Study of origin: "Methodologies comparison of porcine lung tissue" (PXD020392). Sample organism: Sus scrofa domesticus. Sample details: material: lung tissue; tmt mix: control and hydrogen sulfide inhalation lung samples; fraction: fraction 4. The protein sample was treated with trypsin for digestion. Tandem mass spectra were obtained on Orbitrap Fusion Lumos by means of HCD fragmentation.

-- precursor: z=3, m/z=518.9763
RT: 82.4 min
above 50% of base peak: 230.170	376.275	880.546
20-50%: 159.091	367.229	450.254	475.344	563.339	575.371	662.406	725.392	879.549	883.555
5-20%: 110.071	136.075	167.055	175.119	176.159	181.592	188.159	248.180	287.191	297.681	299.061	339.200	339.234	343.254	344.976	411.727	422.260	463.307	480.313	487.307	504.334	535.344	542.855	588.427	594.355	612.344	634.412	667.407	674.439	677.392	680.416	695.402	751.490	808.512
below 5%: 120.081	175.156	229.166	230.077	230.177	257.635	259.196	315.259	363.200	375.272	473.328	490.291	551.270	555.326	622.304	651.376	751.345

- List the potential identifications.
  [TMT6plex]-HINTWVAQK[TMT6plex]
Assignment confidence: 99%
Alternatives: n/a

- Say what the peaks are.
  - 110.071: Imm-H
- 159.091: Imm-W
- 230.170: tag ion
- 297.681: b3++
- 339.200: b4-H2O++
- 339.234: a1
- 367.229: b1
- 376.275: y1
- 480.313: b2
- 487.307: y2-NH3
- 504.334: y2
- 575.371: y3
- 594.355: b3
- 667.407: a4
- 674.439: y4
- 677.392: b4-H2O
- 695.402: b4

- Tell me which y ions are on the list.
  y1, y2, y3 and y4.

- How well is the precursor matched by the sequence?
  The m/z calculates to 518.9767, so the error is -0.8 ppm.